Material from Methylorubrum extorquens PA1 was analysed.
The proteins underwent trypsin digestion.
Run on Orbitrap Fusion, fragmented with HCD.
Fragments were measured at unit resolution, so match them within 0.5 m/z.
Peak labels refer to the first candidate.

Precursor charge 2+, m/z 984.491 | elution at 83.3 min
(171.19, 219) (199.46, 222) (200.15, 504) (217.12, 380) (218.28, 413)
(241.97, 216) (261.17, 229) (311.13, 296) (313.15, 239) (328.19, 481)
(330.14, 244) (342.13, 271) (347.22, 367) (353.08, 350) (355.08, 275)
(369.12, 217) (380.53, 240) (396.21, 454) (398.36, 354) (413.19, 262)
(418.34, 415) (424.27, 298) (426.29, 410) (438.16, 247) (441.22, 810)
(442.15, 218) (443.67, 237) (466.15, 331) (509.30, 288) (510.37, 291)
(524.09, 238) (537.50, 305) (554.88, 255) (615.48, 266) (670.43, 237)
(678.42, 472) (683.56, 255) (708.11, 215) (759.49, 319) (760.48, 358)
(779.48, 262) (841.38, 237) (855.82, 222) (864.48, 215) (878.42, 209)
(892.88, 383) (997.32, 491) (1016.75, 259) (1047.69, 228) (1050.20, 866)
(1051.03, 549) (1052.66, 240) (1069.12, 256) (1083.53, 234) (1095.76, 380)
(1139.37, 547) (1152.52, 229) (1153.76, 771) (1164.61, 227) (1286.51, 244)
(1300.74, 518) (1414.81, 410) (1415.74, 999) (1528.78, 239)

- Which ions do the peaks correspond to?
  {"200.15": "b3+", "218.28": "y2+", "311.13": "b4-NH3+", "328.19": "b4+", "330.14": "y3-NH3+", "347.22": "y3+", "413.19": "a5+", "418.34": "y4+", "424.27": "b5-NH3+", "441.22": "b5+", "442.15": "b5+ iso1", "678.42": "y6+", "708.11": "y14++", "864.48": "y8+", "1095.76": "y11+", "1152.52": "y12+", "1414.81": "y14+"}

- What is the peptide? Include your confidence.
  AGAQLLDFGSGSGEFLAEAK (confident)

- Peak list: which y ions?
  y2, y3, y4, y6, y8, y11, y12 and y14.

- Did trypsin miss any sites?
  It has none.

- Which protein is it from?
  Class I SAM-dependent methyltransferase (KEC54_08535, A0AAX3WLL0), residues 114 to 133 (not unique: other genes encoding it, 1).